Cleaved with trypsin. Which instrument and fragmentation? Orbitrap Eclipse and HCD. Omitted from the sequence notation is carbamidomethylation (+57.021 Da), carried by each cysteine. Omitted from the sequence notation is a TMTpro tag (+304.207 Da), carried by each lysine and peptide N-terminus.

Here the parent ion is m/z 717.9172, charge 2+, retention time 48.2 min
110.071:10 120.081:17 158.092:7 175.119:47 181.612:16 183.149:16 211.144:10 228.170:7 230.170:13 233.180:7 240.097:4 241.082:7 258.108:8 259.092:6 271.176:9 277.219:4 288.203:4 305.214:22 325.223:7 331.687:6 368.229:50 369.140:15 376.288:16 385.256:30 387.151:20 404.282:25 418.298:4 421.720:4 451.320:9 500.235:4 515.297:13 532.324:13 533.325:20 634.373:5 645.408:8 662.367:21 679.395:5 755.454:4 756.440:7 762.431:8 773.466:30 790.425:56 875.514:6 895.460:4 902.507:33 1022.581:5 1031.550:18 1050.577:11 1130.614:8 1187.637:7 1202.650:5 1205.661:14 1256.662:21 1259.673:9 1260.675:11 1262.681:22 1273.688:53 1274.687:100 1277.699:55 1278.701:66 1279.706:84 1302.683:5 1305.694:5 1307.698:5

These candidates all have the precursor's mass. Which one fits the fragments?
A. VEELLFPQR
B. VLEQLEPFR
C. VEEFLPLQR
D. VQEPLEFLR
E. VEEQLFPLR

E, that is, VEEQLFPLR.

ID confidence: very high, 99%
Assigned peaks: 120.081 (imm(F)); 158.092 (y1-NH3); 175.119 (y1); 271.176 (y2-NH3); 288.203 (y2); 305.214 (cleaved tag); 368.229 (y3-NH3); 369.140 (int. EEQ-H2O); 376.288 (a1); 385.256 (y3); 387.151 (int. EEQ); 404.282 (b1); 500.235 (int. EEQL); 515.297 (y4-NH3); 532.324 (y4); 533.325 (b2); 634.373 (a3); 645.408 (y5); 662.367 (b3); 756.440 (y6-NH3); 762.431 (a4); 773.466 (y6); 790.425 (b4); 902.507 (y7); 1022.581 (a6); 1031.550 (y8); 1050.577 (b6); 1130.614 (b7-NH3)